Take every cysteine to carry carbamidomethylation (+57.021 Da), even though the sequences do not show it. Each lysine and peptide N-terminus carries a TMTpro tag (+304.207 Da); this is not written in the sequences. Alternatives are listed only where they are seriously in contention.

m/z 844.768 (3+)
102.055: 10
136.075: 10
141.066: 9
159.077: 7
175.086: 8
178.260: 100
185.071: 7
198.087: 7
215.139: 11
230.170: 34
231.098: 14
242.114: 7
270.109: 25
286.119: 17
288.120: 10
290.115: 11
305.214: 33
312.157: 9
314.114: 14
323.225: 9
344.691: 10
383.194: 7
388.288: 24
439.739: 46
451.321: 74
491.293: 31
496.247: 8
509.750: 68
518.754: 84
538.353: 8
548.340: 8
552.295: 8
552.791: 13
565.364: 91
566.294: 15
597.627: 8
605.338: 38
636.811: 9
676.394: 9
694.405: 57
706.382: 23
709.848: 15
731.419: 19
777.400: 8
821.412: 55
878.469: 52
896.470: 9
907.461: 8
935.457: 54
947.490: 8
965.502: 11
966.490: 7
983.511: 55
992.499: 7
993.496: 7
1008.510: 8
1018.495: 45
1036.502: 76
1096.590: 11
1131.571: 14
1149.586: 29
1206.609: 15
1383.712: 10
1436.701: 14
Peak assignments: 102.055 (E immonium), 141.066 (internal-GT-18), 159.077 (internal-GT), 215.139 (internal-TL), 231.098 (internal-TE), 270.109 (internal-GTE-18), 288.120 (internal-GTE), 290.115 (internal-SW(ox)), 305.214 (cleaved tag), 439.739 (y4-18^2), 451.321 (y1), 491.293 (b1), 548.340 (y2-17), 565.364 (y2), 605.338 (b2), 676.394 (y3-18), 694.405 (y3), 706.382 (b3), 821.412 (b4), 878.469 (y4-18), 907.461 (a5), 935.457 (b5), 965.502 (y5-18), 966.490 (y5-17), 983.511 (y5), 1008.510 (a6), 1018.495 (b6-18), 1036.502 (b6), 1096.590 (y6), 1131.571 (b7-18), 1149.586 (b7), 1206.609 (b8), 1383.712 (y9), 1436.701 (b10)
Potential peptides:
1. WNTDNTLGTEISW(ox)ENK (0.75)
2. none of these (0.25)
Observed mass: 2531.282 Da

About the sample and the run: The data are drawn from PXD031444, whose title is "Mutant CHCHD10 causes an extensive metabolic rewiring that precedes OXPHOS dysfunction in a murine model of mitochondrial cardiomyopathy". Sample origin: Mus musculus. The sample: material: heart. The protease here was trypsin. Mass spectrometer Orbitrap Fusion Lumos, fragmentation HCD.